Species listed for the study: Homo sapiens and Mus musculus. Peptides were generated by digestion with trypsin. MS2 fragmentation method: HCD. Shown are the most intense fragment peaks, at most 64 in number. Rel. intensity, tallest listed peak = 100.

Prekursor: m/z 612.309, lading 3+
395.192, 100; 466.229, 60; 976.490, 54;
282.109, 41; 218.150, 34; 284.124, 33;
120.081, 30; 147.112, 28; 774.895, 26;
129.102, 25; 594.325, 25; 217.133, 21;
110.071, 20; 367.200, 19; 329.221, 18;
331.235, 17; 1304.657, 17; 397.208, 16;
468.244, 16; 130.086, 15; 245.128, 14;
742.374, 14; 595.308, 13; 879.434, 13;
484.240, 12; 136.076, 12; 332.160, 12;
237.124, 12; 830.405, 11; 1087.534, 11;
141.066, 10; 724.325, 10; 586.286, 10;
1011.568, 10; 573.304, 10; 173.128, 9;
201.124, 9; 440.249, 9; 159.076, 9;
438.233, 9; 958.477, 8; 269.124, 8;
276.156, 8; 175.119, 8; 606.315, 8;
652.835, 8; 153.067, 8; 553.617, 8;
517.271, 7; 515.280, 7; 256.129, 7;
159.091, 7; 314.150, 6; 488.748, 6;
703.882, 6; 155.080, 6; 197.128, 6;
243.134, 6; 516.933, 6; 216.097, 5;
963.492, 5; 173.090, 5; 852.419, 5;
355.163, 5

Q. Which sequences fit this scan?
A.
1. ASQPFSIQPHGVFYEK | secure, 99%

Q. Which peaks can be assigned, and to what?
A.
110.07	imm H
120.08	imm F
129.10	y1-H2O
130.09	y1-NH3
136.08	imm Y
141.07	b2-H2O
147.11	y1
159.08	b2
269.12	b3-H2O
276.16	y2
314.15	int. PFS-H2O
332.16	int. PFS
488.75	y8 2+
516.93	y13 3+
517.27	y13 3+ isotope
573.30	int. PFSIQ
586.29	y4
652.84	y11 2+
742.37	y6
774.90	y13 2+
830.41	y14-NH3 2+
879.43	y7
958.48	y8-H2O
976.49	y8
1304.66	y11